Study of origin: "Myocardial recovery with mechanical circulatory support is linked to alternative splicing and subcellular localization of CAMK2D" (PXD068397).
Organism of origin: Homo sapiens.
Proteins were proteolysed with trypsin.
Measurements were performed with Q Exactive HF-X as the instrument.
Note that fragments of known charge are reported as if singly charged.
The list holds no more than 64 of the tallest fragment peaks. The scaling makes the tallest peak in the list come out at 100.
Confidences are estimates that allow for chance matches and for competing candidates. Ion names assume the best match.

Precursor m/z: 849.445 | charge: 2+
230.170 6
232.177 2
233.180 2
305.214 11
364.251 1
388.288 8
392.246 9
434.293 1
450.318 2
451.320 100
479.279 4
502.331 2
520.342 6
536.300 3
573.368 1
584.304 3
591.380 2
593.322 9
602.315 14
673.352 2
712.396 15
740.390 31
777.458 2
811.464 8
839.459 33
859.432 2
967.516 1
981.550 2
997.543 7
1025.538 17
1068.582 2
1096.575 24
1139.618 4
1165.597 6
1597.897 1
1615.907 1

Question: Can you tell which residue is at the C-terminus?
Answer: Lysine, written K.

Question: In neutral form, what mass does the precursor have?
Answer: The m/z less the proton mass (1.00728), all multiplied by 2, is 1696.875 Da.

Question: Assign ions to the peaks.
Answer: y1 +K[TMTpro] (451.320), y2 +C[Trioxidation] (602.315), y3 +A (673.352), y4 +W (859.432), b1 +[TMTpro]-S (392.246), b2 +S (479.279), b3 +G (536.300), b4 +G (593.322), b5 +F (740.390), b6 +V (839.459), b7 +W (1025.538), b8 +A (1096.575), y1-NH3 (434.293), y2-H2O (584.304), a1 (364.251), a5 (712.396), a6 (811.464), a7 (997.543), a8 (1068.582), cleaved tag (305.214)

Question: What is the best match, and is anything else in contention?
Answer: [TMTpro]-SSGGFVWAC[Trioxidation]K[TMTpro] (90%)

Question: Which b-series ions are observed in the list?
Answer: b1, b2, b3, b4, b5, b6, b7 and b8.